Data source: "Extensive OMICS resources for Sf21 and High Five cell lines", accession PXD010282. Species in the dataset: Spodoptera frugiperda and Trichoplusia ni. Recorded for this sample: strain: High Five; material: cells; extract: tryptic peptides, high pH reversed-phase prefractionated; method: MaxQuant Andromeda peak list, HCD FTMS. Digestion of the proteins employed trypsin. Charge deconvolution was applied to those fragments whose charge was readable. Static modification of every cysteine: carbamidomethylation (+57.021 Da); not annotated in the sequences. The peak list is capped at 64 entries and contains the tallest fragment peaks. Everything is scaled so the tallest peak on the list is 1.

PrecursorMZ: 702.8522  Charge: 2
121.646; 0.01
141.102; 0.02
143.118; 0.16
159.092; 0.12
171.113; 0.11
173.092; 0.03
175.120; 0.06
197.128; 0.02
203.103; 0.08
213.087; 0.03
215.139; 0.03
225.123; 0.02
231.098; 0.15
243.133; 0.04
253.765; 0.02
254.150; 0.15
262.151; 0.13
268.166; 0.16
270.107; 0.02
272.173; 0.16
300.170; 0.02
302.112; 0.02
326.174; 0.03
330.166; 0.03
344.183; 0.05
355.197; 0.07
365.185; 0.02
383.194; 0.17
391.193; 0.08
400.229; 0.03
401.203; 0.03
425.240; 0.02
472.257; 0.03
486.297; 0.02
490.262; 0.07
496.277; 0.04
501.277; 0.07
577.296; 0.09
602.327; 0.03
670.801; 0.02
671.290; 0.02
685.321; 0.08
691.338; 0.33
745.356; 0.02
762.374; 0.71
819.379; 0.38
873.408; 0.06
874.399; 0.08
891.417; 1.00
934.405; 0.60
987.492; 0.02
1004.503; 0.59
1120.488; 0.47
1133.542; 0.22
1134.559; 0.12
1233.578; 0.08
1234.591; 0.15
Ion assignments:
y1 +R: 175.12
y2 +S: 262.15
y3 +E: 391.19
y4 +V: 490.26
y5 +S: 577.30
y6 +N: 691.34
y7 +A: 762.37
y8 +E: 891.42
y9 +L: 1004.50
y10 +E: 1133.54
y11 +T: 1234.59
b2 +GL: 171.11
b4 +TE: 401.20
y8-H2O: 873.41
b3-H2O: 254.15
b4-H2O: 383.19
b5-H2O: 496.28
a2: 143.12
LT-H2O internal: 197.13
TE-CO internal: 203.10
TE-H2O internal: 213.09
LT internal: 215.14
EL-H2O internal: 225.12
TE internal: 231.10
EL internal: 243.13
LTE-H2O internal: 326.17
LTE internal: 344.18
Leading candidate: GLTELEANSVESR (very high, 99%)
Mods: none; Monoisotopic mass: 1403.6892 Da; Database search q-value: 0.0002